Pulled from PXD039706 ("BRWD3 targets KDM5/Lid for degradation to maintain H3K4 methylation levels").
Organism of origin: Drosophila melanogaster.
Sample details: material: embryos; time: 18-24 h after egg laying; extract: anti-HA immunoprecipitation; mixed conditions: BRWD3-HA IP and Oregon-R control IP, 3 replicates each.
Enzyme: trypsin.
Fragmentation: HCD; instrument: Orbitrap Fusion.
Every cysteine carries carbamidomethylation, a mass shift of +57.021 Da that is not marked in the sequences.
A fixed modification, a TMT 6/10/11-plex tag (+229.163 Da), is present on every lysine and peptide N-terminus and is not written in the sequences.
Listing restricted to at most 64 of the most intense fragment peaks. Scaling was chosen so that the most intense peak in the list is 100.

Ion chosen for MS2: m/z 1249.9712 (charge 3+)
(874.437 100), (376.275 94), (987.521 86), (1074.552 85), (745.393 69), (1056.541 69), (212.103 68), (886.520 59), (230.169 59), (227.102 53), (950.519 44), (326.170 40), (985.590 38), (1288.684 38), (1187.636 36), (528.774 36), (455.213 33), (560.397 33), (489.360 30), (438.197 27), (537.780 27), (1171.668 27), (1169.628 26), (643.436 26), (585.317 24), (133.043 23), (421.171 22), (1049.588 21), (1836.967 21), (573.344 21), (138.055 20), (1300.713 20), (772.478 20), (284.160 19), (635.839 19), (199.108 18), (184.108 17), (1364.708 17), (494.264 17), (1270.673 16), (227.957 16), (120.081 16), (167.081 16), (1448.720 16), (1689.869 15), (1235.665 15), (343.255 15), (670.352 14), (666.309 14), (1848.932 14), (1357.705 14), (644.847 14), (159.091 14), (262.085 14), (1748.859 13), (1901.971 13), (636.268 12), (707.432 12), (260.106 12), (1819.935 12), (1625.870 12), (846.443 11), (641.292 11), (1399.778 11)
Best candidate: LTEGDELSLTCVGSGVPNPEVEWVNEM[+15.9949]ALK - 0.99
Mods: oxidation on M27; Calculated mass: 3746.8789 Da; Error: +3.4 ppm; Matched intensity: 82%; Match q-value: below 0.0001; From protein: Terribly reduced optic lobes, isoform BD (trol, A0ACD4DAU3); Position in protein: 3179-3208; Protein's organism: Drosophila melanogaster; Neutral mass: 3746.892 Da; Order not fixed by the main ion series: T2-E3, G4-D5, V12-G15, V16-N18, P19-V21, N25-E26
Fragment assignments:
  133.043 imm C(cam)
  159.091 imm W
  184.108 PN-CO internal
  199.108 PE-CO internal
  212.103 PN internal
  227.102 PE internal
  230.169 cleaved tag
  260.106 CV internal
  262.085 TC internal
  326.170 PEV internal
  343.255 b1
  376.275 y1
  438.197 PNPE internal
  455.213 PEVE internal
  489.360 y2
  560.397 y3
  573.344 b3
  641.292 PEVEW internal
  643.436 y4-CH4SO
  666.309 PNPEVE internal
  707.432 y4
  745.393 b5
  772.478 y5-CH4SO
  846.443 a6
  874.437 b6
  886.520 y6-CH4SO
  950.519 y6
  985.590 y7-CH4SO
  987.521 b7
  1049.588 y7
  1056.541 b8-H2O
  1074.552 b8
  1169.628 b9-H2O
  1171.668 y8-CH4SO
  1187.636 b9
  1235.665 y8
  1270.673 b10-H2O
  1288.684 b10
  1300.713 y9-CH4SO
  1364.708 y9
  1399.778 y10-CH4SO
  1448.720 b11
  1625.870 y12-CH4SO
  1689.869 y12
  1748.859 b15
  1836.967 y14-CH4SO